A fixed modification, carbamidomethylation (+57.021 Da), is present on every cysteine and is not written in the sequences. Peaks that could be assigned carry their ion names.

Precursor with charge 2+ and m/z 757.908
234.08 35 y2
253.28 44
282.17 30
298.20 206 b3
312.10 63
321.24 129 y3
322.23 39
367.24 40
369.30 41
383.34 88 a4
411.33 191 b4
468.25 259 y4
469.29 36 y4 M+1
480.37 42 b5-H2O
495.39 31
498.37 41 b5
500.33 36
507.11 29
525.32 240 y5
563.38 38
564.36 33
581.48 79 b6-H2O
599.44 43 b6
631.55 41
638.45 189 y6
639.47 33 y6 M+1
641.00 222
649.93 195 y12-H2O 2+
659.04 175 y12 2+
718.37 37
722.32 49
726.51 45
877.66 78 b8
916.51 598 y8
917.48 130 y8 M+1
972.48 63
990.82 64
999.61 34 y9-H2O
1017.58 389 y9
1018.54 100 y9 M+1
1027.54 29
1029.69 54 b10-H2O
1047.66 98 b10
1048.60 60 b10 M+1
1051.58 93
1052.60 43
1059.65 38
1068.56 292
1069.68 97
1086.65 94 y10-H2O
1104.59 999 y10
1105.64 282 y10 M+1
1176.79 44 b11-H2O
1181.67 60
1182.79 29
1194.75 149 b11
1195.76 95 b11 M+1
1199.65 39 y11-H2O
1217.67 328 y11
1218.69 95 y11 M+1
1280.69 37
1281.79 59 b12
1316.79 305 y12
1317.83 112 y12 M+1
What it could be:
1) VVVLSTYDLGFSSK | 0.99
Modifications: none
Monoisotopic mass: 1513.8028 Da
Intensity explained: 79%
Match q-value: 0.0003
Protein match: Serine--tRNA ligase (serS, Q601S3)
Protein positions: 316-329
Precursor neutral mass: 1513.801 Da

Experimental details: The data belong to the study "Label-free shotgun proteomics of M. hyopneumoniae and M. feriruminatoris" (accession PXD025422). The study covers Mesomycoplasma hyopneumoniae 232 and Mycoplasma feriruminatoris. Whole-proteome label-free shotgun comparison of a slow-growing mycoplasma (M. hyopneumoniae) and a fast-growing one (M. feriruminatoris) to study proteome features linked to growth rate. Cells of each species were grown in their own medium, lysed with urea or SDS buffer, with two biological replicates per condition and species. Experimental condition: strain: 232; material: cells; medium: Hayflick medium without glucose with 0.5% sodium pyruvate; time: 48 h growth. Protease: trypsin. The instrument in this experiment was LTQ Orbitrap Velos; ions were fragmented by CID. Expect fragment mass errors of up to 0.5 m/z.